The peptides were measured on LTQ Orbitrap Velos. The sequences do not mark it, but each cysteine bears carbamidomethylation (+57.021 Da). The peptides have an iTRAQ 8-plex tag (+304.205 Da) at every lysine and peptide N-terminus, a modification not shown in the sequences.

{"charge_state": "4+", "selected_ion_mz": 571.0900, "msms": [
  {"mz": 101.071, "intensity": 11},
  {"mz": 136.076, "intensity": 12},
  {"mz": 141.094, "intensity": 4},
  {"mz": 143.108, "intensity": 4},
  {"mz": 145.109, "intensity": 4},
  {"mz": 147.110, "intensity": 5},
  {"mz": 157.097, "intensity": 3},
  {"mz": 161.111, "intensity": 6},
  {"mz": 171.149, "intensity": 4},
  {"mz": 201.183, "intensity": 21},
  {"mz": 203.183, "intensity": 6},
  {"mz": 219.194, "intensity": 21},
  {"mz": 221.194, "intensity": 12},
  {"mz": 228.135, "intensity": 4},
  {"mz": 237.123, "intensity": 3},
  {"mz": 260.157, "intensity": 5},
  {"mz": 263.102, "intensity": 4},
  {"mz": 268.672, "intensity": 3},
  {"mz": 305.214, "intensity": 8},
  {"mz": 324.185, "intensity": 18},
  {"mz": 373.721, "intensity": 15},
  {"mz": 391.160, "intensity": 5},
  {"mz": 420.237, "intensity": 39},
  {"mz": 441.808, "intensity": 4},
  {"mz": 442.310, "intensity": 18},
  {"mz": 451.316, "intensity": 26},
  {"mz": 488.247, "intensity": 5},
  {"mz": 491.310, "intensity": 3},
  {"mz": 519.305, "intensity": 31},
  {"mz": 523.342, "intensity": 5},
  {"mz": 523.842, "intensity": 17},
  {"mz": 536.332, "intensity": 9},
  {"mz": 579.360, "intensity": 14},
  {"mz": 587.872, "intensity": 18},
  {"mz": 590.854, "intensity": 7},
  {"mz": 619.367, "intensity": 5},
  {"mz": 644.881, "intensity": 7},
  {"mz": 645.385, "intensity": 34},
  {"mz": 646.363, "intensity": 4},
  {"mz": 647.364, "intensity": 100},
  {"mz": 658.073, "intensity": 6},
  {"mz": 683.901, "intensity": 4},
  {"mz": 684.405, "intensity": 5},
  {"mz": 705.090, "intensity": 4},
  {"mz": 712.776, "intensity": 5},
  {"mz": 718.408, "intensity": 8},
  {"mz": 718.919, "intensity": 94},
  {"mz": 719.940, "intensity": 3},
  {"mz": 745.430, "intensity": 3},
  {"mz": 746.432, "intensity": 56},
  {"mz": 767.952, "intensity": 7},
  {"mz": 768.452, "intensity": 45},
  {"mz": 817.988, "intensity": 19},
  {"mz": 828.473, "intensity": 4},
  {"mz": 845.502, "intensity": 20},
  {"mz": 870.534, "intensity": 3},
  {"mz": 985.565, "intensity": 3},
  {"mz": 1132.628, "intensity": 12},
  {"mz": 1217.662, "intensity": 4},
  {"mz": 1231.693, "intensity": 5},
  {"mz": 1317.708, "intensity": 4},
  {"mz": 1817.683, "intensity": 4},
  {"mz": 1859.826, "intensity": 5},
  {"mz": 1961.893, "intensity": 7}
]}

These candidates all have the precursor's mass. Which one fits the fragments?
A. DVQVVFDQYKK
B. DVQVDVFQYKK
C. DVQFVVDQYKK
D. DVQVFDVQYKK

A. b and y ions matched: 13 for A, 10 for B, 9 for C and 10 for D.

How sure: firm, 99%
Ion assignments: 647.364 b3 | 718.919 y6++ | 746.432 b4 | 768.452 y7++ | 420.237 b1 | 645.385 y5++ | 519.305 b2 | 451.316 y1 | 845.502 b5 | 817.988 y8++ | 442.310 y2++ | 587.872 y4++ | 523.842 y3++ | 579.360 y4-NH3++ | 136.076 immonium Y | 101.071 immonium Q | 305.214 whole tag | 391.160 internal FDQ | 619.367 a3 | 228.135 internal VQ | 263.102 internal FD | 828.473 b5-NH3 | 491.310 a2